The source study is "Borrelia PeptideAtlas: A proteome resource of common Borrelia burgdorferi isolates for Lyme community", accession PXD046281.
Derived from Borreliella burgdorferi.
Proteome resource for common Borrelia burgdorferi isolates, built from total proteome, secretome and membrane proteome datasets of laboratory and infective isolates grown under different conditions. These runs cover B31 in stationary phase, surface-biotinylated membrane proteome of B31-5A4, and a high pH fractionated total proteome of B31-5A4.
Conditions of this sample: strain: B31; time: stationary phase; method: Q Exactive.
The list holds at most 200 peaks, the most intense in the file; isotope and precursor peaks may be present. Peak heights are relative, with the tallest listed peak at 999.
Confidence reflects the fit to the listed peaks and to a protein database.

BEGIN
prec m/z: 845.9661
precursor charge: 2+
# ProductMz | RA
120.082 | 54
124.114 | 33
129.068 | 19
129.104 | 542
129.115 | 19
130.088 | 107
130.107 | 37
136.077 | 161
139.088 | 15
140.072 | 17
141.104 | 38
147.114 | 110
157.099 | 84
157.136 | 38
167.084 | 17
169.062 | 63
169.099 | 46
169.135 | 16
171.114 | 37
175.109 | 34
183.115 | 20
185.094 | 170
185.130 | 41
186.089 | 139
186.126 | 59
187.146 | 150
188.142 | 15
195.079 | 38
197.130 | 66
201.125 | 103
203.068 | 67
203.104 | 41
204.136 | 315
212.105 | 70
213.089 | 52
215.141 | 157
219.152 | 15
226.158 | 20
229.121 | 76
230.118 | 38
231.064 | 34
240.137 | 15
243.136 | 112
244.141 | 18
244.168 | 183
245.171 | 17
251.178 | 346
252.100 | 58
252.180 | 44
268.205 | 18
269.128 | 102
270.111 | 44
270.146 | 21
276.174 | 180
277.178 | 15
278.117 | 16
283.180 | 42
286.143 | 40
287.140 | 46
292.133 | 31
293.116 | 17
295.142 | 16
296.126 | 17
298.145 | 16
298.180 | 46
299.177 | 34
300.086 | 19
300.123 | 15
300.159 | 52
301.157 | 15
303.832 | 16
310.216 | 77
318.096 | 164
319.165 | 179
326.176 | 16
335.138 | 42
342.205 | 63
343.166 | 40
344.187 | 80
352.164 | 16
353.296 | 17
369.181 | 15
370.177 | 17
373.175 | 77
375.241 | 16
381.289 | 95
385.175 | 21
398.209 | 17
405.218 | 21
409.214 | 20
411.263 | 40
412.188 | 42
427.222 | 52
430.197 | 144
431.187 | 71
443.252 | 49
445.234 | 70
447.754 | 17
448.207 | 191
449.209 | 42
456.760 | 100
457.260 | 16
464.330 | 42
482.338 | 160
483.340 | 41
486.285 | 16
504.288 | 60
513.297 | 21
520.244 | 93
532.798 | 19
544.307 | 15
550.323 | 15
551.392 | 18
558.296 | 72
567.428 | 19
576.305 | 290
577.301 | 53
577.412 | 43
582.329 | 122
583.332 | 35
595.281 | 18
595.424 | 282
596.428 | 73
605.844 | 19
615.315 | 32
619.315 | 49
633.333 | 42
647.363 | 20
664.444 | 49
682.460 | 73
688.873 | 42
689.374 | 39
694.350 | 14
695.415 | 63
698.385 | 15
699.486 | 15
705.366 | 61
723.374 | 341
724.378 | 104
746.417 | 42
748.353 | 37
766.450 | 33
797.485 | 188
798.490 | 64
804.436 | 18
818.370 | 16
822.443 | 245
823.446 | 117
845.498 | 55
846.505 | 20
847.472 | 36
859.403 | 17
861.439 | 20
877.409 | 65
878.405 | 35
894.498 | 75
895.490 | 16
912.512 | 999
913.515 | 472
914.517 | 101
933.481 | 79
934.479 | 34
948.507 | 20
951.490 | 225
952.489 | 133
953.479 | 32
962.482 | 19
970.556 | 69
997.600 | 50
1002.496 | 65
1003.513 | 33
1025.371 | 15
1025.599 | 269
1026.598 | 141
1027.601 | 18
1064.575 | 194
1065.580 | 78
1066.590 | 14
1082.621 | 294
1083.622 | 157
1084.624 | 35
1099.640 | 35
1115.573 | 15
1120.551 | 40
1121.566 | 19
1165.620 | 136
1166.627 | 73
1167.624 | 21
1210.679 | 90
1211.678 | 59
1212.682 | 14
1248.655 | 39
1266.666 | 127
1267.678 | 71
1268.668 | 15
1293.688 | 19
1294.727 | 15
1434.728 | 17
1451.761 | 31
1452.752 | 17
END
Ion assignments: none
Proposed peptide: not identified